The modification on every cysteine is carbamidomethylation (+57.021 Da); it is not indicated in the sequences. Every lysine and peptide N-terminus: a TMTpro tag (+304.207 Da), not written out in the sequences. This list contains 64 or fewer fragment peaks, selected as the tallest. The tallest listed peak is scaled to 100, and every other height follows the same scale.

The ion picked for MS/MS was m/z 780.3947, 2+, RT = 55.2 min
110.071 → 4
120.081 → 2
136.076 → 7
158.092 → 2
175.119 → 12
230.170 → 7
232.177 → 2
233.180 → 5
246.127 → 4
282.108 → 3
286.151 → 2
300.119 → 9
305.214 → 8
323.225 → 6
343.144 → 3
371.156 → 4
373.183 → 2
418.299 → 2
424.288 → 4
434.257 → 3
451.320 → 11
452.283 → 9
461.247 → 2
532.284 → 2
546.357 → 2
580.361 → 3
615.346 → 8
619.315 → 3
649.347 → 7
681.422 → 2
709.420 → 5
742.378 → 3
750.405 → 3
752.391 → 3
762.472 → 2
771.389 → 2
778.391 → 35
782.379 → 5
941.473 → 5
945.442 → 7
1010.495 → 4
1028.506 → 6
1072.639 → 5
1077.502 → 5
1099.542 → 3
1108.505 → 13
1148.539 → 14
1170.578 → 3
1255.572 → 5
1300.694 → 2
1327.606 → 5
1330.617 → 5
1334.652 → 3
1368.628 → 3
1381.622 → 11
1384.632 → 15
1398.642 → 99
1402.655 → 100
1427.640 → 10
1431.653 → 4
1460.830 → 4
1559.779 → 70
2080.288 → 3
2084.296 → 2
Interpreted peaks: 120.081 [imm(F)]; 136.076 [imm(Y)]; 158.092 [y1-NH3+]; 175.119 [y1+]; 286.151 [y2-NH3+]; 305.214 [cleaved tag]; 373.183 [y3-NH3+]; 424.288 [a1+]; 452.283 [b1+]; 461.247 [y4+]; 532.284 [y5+]; 615.346 [b2+]; 619.315 [y6+]; 771.389 [precursor-H2O++]; 782.379 [y7+]; 941.473 [b4+]; 945.442 [y8+]; 1010.495 [b5-H2O+]; 1028.506 [b5+]; 1099.542 [b6+]; 1108.505 [y9+]; 1170.578 [b7+]; 1559.779 [precursor+]
Best candidate: FYYYSAASQR
Confidence: very high, 99%
PTMs: only the fixed ones
Elemental formula: C67[13C]7H103N15[15N]2O20
Error: +0.5 ppm
Intensity explained: 30%
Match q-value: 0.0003
Source protein: Rho GTPase-activating protein 39 (Arhgap39, A6HSD4)
Organism: Rattus norvegicus

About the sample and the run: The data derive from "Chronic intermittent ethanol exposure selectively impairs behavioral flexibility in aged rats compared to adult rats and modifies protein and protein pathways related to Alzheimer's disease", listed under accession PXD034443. This sample is of Rattus norvegicus origin. Sample details: material: hippocampus; time: aged (70 weeks old at start); tmt mix: ethanol gavage and water gavage rats; fraction: 15. Digestion of the proteins employed trypsin. Tandem mass spectra were obtained on Q Exactive HF.